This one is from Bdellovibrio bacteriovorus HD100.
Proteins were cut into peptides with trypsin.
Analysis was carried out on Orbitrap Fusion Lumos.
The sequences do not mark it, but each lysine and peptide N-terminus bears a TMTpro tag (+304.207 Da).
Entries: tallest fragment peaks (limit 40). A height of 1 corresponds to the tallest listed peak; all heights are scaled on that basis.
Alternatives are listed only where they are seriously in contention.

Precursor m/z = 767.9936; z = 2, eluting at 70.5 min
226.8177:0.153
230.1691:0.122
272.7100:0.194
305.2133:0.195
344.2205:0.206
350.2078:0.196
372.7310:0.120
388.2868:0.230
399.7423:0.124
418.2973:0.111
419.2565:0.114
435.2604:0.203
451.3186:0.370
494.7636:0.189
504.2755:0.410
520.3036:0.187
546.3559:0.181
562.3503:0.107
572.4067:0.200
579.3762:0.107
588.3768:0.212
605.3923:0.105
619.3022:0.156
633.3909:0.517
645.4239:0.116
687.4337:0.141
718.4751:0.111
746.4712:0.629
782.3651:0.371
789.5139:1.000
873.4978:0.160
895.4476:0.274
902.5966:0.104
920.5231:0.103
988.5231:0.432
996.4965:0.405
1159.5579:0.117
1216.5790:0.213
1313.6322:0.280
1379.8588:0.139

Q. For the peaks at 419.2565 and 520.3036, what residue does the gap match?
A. Spacing 101.0471 -> threonine (T), residue mass 101.0477.

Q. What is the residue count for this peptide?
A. Residues: 8.

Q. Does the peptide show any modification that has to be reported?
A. None.

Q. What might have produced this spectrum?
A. {"NTLIPLQK": "99%"}

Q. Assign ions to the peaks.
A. 451.32 [y_1], 579.38 [y_2], 789.51 [y_4], 902.60 [y_5], 419.26 [b_1], 520.30 [b_2], 633.39 [b_3], 746.47 [b_4], 562.35 [y_2-NH3], 605.39 [a_3], 718.48 [a_4], 305.21 [intact tag]